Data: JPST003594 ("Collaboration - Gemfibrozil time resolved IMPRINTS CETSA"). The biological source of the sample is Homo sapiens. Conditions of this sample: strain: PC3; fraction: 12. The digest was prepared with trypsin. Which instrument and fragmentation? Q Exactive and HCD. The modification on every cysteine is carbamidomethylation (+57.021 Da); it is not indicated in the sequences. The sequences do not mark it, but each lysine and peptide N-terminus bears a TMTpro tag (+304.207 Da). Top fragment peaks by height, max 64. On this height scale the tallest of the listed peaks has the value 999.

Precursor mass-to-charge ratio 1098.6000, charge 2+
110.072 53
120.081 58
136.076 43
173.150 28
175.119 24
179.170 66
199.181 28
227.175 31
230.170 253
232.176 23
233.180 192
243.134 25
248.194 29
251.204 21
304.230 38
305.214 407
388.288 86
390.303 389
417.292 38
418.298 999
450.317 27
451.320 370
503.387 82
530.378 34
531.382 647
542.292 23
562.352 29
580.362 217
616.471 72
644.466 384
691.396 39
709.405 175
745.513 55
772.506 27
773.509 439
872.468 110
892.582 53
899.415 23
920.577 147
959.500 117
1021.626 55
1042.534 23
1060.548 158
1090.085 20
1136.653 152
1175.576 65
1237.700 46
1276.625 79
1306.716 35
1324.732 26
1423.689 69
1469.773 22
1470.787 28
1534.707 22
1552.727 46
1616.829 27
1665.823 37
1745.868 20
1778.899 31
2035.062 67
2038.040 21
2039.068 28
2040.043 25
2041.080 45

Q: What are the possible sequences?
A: LLLEFTDTSYEEK
Certainty: secure

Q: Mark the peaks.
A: 120.08 imm. F; 136.08 imm. Y; 199.18 internal LL-CO; 227.18 internal LL; 243.13 internal LE; 305.21 intact tag; 390.30 a1; 418.30 b1; 451.32 y1; 503.39 a2; 531.38 b2; 562.35 y2-H2O; 580.36 y2; 616.47 a3; 644.47 b3; 691.40 y3-H2O; 709.41 y3; 745.51 a4; 773.51 b4; 872.47 y4; 892.58 a5; 920.58 b5; 959.50 y5; 1021.63 b6; 1042.53 y6-H2O; 1060.55 y6; 1090.09 precursor-NH3^2; 1136.65 b7; 1175.58 y7; 1237.70 b8; 1276.63 y8; 1306.72 b9-H2O; 1324.73 b9; 1423.69 y9; 1469.77 b10-H2O; 1470.79 b10-H2O+i; 1552.73 y10; 1616.83 b11; 1665.82 y11; 1745.87 b12; 1778.90 y12

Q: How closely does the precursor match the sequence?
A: theoretical_mz=1098.6002; error=-0.2 ppm.

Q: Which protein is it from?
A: Glutathione S-transferase Mu 3 (GSTM3, P21266), residues 23 to 35.